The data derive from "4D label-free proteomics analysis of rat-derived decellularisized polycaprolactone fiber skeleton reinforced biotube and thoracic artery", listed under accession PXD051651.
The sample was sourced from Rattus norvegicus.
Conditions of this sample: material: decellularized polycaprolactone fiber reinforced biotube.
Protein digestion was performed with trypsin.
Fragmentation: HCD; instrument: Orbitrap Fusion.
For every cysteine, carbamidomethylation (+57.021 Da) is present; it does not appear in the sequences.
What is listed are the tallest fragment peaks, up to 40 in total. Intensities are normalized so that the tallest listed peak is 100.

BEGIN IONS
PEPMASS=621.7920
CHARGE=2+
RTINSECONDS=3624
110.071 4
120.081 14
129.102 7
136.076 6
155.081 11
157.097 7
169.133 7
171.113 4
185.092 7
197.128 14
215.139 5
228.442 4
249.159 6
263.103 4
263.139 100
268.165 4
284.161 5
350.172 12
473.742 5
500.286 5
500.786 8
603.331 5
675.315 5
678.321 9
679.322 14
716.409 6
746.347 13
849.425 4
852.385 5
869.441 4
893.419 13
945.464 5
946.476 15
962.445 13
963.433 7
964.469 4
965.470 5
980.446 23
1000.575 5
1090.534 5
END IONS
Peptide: KAETNMAFSPF
How sure: likely
Precursor neutral mass: 1241.569 Da
Fragment annotation: imm. F at 120.081 | int SP-CO at 157.097 | int SP at 185.092 | y_2 at 263.139 | y_3 at 350.172 | b_6 at 675.315 | b_7 at 746.347 | b_8 at 893.419 | b_9-H2O at 962.445 | b_9-NH3 at 963.433 | b_9 at 980.446